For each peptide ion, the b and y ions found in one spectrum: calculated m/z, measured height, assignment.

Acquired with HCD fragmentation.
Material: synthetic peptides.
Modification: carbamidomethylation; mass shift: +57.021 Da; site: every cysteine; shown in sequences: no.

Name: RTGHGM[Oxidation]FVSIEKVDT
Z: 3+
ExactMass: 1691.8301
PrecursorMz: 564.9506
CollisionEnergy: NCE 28
x: [1231.589, 1102.546, 1037.551, 989.462, 902.430, 890.483, 803.362, 791.415, 787.393, 729.880, 704.383, 680.346, 656.293, 616.298, 591.298, 551.777, 509.258, 495.235, 462.256, 451.719, 445.745, 402.185, 396.211, 352.695, 334.161, 328.650, 315.178, 255.133, 235.092, 226.622, 120.066]
height: [3, 3, 6, 2, 4, 10, 7, 48, 6, 6, 9, 9, 9, 29, 16, 7, 6, 28, 11, 56, 1, 100, 1, 1, 3, 75, 2, 18, 9, 7, 8]
ann: ["b11", "b10", "y9", "b9", "b8", "y8", "b7", "y7", "b14 2+", "b13 2+", "y6", "b12 2+", "b6", "b11 2+", "y5", "b10 2+", "b5", "b9 2+", "y4", "b8 2+", "y8 2+", "b7 2+", "y7 2+", "y6 2+", "y3", "b6 2+", "b3", "b5 2+", "y2", "b4 2+", "y1"]

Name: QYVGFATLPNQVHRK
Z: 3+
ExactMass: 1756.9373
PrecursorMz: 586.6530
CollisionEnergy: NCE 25
x: [878.495, 733.915, 684.381, 655.870, 582.336, 546.817, 496.293, 439.751, 391.198, 292.129, 147.113]
height: [22, 47, 100, 23, 56, 22, 9, 22, 6, 16, 23]
ann: ["y7", "y13 2+", "y12 2+", "y11 2+", "y10 2+", "y9 2+", "y8 2+", "y7 2+", "b3", "b2", "y1"]

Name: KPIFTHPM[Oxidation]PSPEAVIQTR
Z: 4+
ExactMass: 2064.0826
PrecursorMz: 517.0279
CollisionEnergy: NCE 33
x: [1152.587, 968.502, 913.510, 816.457, 774.898, 725.363, 724.414, 689.845, 687.415, 625.324, 616.378, 587.355, 576.797, 533.281, 517.309, 486.307, 484.755, 404.225, 384.867, 362.711, 339.239, 308.692, 276.167, 226.155, 175.119]
height: [3, 4, 1, 2, 4, 30, 11, 30, 15, 1, 18, 1, 23, 1, 100, 1, 10, 50, 4, 1, 2, 1, 11, 3, 8]
ann: ["b10", "b8", "y8", "y7", "b14 2+", "b13 2+", "b6", "b12 2+", "y6", "b11 2+", "y5", "b5", "b10 2+", "b9 2+", "y4", "b4", "b8 2+", "y3", "b10 3+", "b6 2+", "b3", "y5 2+", "y2", "b2", "y1"]